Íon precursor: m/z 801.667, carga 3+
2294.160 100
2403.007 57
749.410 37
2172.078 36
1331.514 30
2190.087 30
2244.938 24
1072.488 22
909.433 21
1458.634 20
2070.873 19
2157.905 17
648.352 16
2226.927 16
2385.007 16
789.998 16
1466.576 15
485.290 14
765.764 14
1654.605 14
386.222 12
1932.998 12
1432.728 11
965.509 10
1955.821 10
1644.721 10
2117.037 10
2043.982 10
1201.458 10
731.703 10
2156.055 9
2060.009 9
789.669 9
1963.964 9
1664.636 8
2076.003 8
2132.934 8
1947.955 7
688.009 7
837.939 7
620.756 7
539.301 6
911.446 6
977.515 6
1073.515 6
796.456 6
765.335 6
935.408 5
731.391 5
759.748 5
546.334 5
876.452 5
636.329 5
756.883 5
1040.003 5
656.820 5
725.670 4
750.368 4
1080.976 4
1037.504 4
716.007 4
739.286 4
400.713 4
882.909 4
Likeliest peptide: ASSSDSSHWPC[+57.0215]EYC[+57.0215]TYVNPR
How sure: confident, 99%
Chemical formula: C101H143N29O36S2
Monoisotopic mass: 2401.9692 Da
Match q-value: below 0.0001
Precursor neutral mass: 2401.979 Da
Fragment annotation: 386.22 y3, 485.29 y4, 648.35 y5, 749.41 y6, 909.43 y7, 1072.49 y8, 1458.63 y11, 1644.72 y12, 1955.82 y15, 2070.87 y16, 2157.91 y17, 2244.94 y18, 1331.51 b12, 1654.61 b14, 731.39 y6-H2O, 2226.93 y18-H2O, 2403.01 prec

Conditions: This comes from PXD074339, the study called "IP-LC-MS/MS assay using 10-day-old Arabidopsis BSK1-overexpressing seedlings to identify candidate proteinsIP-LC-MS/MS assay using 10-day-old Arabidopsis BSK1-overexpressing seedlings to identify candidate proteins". The sample was prepared from Arabidopsis thaliana. Conditions of this sample: material: seedlings; time: 10 days; extract: anti-GFP immunoprecipitation. Cleaved with trypsin. Run on timsTOF Pro, fragmented with CID.